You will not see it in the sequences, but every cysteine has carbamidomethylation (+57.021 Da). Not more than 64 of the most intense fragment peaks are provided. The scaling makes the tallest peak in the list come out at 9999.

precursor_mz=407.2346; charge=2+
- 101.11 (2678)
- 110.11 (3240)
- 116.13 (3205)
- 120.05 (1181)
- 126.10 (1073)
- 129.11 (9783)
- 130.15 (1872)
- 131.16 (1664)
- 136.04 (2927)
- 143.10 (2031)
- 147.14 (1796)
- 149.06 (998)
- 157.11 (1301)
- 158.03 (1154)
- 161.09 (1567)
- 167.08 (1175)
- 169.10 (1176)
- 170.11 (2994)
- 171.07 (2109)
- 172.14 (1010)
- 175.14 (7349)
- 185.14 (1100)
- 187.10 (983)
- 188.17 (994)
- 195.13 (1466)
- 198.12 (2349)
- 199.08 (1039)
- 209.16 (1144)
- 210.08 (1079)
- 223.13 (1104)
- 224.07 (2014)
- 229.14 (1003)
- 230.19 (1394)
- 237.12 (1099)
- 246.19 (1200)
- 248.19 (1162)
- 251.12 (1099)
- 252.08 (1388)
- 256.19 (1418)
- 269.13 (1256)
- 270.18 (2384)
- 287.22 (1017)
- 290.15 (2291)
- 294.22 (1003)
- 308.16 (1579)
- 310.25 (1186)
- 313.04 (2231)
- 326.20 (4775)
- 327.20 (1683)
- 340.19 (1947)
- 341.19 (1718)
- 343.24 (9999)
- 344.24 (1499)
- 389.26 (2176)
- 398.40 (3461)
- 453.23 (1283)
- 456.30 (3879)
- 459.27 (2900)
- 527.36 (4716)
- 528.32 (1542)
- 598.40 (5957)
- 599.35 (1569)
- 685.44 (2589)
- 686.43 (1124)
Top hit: QSAALPAR (99%)
Mods: none; Elemental formula: C34H60N12O11; Monoisotopic mass: 812.4505 Da; Matched intensity: 46%; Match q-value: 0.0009; Organism: Trypanosoma brucei; Precursor neutral mass: 812.455 Da; Order taken from the database: none
Fragment assignments: 101.11 = a1; 157.11 = y1-H2O; 175.14 = y1; 188.17 = a2; 198.12 = b2-H2O; 229.14 = y2-NH3 or y4++; 246.19 = y2; 269.13 = b3-H2O; 270.18 = b3-NH3; 287.22 = b3; 326.20 = y3-NH3; 340.19 = b4-H2O; 343.24 = y3; 398.40 = p-H2O++; 453.23 = b5-H2O; 456.30 = y4; 527.36 = y5; 528.32 = y5 13C; 598.40 = y6; 599.35 = y6 13C; 685.44 = y7; 686.43 = y7 13C

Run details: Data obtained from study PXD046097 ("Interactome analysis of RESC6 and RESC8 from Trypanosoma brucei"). The sample comes from Trypanosoma brucei. Conditions of this sample: strain: procyclic form 29-13; material: mitochondrial extract; extract: streptavidin pulldown of biotinylated proteins; genotype: RESC6-TurboID, RESC14 RNAi. Protease for the digest: trypsin. The measurements used Orbitrap Fusion Lumos as the mass spectrometer and HCD for fragmentation. Fragment tolerance: 0.5 m/z.